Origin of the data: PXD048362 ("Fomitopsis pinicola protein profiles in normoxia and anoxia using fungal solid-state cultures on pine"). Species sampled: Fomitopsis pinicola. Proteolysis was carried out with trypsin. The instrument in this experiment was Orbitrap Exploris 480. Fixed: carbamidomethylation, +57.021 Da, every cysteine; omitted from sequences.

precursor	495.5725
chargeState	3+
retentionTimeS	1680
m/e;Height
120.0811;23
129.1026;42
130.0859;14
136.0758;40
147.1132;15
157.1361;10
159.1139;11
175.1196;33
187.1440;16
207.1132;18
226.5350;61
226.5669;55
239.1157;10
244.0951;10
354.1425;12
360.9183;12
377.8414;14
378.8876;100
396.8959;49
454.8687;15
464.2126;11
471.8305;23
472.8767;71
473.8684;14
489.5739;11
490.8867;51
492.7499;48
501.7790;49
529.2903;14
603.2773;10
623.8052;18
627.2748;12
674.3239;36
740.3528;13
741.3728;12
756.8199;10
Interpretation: HTFDSRPDAWPR
Assignment confidence: high
Mods: none
Intensity explained: 21%
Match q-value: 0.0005
Measured neutral mass: 1483.696 Da
Residues whose order the peaks leave open: F3-D4, S5-R6, P7-D8, A9-P11
What each peak is: imm. F (120.0811), y1 (175.1196), b2 (239.1157), prec-18^3+ (489.5739), y8^2+ (492.7499), y4 (529.2903), y10^2+ (623.8052), y11^2+ (674.3239), y6 (741.3728)